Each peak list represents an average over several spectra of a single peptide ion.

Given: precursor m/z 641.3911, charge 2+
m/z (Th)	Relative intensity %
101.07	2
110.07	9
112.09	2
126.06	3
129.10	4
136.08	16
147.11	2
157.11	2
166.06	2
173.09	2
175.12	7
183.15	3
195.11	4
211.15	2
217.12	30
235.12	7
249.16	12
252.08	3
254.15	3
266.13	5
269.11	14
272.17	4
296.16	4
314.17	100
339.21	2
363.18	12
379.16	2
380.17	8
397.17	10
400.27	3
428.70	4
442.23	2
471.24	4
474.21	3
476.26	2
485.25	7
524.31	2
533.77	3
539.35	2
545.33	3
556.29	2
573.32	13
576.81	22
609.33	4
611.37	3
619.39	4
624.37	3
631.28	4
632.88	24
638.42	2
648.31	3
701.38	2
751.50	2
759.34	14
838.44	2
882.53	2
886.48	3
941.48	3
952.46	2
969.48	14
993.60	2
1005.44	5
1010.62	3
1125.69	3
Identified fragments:
y1+: 175.12
y2+: 272.17
y3+: 400.27
b2+: 173.09
b8+: 882.53
b9+: 1010.62
y1-H2O+: 157.11
y4-NH3+: 539.35
y5-NH3+: 638.42
y6-NH3+: 751.50
b3-H2O+: 254.15
b6-H2O+: 609.33
b9-NH3+: 993.60
b10-H2O++: 545.33
prec-NH3++: 632.88
immonium Q: 101.07
immonium R-NH3: 112.09
Rank 1: ATVNQLVRKPR
Chance of being right: 0.90
Mods: none; Monoisotopic mass: 1280.7677 Da; Protein match: Small ribosomal subunit protein uS12 (rpsL, P0A7S3); Position in protein: 2-12

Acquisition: Sample origin: Escherichia coli. Dissociation method: HCD.